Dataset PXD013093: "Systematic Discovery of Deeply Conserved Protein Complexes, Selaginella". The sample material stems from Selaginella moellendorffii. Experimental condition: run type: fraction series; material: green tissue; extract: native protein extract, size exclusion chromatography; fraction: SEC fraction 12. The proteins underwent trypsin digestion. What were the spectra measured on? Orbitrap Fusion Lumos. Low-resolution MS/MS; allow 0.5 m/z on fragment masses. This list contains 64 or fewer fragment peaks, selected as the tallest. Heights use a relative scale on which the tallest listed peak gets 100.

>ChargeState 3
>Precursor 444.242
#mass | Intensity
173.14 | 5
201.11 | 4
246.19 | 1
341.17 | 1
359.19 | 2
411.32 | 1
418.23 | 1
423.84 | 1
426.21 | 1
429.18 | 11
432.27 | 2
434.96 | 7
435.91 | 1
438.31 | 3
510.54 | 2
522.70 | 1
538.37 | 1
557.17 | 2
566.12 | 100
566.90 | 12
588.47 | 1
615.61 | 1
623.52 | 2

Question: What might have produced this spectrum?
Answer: TVSFDGTLVVHR 99%

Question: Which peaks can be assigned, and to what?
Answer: y10(2+) = 566.12, b2 = 201.11, a2 = 173.14, parent-18(3+) = 438.31